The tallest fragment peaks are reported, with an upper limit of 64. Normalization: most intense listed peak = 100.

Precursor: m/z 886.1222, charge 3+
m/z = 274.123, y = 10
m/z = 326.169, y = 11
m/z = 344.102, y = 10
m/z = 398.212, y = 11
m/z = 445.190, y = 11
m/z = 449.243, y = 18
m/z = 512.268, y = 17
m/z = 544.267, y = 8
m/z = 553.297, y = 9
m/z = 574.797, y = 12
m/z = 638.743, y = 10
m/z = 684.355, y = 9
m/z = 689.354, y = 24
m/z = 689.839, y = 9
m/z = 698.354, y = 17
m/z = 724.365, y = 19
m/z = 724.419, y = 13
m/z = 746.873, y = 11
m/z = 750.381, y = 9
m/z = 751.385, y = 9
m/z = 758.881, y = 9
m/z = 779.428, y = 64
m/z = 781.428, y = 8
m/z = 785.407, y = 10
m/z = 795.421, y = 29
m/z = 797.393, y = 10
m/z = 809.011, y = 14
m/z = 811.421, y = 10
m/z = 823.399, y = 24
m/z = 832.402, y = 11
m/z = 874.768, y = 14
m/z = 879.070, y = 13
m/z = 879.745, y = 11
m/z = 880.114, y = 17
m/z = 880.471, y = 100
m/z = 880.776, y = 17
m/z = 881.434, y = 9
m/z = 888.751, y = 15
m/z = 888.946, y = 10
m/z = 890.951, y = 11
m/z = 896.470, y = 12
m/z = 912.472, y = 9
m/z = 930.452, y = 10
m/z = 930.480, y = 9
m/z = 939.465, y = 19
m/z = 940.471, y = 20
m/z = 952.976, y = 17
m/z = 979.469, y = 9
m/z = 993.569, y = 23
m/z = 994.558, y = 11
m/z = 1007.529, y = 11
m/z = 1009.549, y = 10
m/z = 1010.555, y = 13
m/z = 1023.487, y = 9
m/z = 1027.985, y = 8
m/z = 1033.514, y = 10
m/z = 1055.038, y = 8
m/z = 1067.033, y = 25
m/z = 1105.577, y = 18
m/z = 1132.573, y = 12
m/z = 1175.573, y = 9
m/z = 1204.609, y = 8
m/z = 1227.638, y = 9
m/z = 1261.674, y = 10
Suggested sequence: no peptide assigned
Measured neutral mass: 2655.345 Da

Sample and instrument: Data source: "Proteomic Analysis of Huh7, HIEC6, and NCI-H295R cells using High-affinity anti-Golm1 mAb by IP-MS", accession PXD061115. Source species: Homo sapiens. Recorded for this sample: strain: NCI-H295R; treatment: control IgG pull-down; extract: immunoprecipitation. Proteolytic enzyme: trypsin. The spectra were recorded on Bruker Daltonics timsTOF series.